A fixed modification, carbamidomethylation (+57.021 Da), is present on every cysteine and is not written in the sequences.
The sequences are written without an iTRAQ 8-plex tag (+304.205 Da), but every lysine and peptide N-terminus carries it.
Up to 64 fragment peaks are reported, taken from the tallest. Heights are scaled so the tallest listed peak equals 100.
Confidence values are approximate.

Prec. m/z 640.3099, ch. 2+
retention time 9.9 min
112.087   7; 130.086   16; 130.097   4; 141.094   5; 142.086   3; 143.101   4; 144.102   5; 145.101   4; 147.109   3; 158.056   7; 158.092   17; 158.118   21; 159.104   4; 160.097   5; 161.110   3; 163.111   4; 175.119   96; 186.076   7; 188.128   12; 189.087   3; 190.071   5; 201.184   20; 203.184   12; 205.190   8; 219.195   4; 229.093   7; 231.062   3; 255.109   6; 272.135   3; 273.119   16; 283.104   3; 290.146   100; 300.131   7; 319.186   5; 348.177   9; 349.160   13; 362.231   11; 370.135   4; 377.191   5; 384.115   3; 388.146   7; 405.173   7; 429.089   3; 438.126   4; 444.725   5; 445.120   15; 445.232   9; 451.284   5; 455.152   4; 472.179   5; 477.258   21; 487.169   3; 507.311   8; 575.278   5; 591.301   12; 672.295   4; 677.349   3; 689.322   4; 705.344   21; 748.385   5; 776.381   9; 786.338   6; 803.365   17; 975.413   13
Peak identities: imm. R-NH3 at 112.09, y1-NH3 at 158.09, y1 at 175.12, int NN at 229.09, int DD at 231.06, y2-H2O at 272.14, y2-NH3 at 273.12, y2 at 290.15, int NNA at 300.13, b1 at 362.23, y3-NH3 at 388.15, y3 at 405.17, b2 at 477.26, y5 at 575.28, b3 at 591.30, y6-NH3 at 672.30, a4 at 677.35, y6 at 689.32, b4 at 705.34, a5 at 748.39, b5 at 776.38, y7-NH3 at 786.34, y7 at 803.37
Interpretation: GDNNAVDDR 99%
Chemical formula: C43[13C]7H82N17[15N]O21
Calculated monoisotopic mass: 1278.6107 Da
Matched intensity: 58%
Observed mass: 1278.605 Da

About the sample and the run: The sample derives from Rattus rattus. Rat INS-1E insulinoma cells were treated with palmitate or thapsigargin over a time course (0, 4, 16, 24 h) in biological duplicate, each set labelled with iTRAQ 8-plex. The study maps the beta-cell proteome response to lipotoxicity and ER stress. The sample: material: INS-1E insulinoma cells; strain: INS-1E. Digestion of the proteins employed trypsin. MS instrument: LTQ Orbitrap Velos | fragmentation: HCD.